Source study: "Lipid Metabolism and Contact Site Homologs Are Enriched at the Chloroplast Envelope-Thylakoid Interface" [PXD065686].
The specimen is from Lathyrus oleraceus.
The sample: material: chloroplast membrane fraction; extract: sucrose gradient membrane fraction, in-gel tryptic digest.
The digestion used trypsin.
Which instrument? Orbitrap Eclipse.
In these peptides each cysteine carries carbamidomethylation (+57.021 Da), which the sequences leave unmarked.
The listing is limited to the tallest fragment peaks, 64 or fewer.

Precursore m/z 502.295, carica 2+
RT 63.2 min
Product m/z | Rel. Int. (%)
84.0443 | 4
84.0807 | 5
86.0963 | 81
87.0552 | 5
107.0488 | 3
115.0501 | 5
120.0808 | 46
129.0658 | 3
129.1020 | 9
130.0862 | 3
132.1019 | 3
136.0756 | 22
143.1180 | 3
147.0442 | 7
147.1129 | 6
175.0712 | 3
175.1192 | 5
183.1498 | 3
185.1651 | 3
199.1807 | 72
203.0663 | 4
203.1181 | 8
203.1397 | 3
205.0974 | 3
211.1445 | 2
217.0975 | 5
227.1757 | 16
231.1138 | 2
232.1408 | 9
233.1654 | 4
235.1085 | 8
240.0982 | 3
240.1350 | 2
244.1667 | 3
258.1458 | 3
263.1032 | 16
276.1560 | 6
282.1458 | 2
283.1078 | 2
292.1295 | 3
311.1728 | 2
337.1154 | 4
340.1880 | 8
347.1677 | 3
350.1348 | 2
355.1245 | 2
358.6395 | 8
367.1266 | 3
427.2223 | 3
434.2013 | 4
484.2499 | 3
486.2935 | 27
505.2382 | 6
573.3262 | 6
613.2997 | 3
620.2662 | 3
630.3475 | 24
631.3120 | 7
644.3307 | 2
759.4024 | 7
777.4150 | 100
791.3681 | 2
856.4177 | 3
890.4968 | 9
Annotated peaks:
  84.0443 imm. E-18
  84.0807 imm. K-17
  86.0963 imm. L/I
  120.0808 imm. F
  129.1020 y1-18
  130.0862 y1-17
  147.1129 y1
  183.1498 int(PL-28)
  199.1807 a2
  205.0974 int(FG)
  211.1445 int(PL)
  227.1757 b2
  258.1458 y2-18
  276.1560 y2
  292.1295 int(FGS)
  340.1880 int(PLE)
  427.2223 int(SPLE)
  486.2935 y4
  573.3262 y5
  630.3475 y6
  759.4024 y7-18
  777.4150 y7
  890.4968 y8
Assignment: IIFGSPLEK (confident, 99%)
Elemental formula: C48H78N10O13; Monoisotopic mass: 1002.5750 Da; Explained intensity: 70%; Bonds covered: 7 of 8; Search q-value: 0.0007; Source protein: Protein root UVB sensitive 5 (KIW84_034206, A0A9D4Y0P6); Measured neutral mass: 1002.575 Da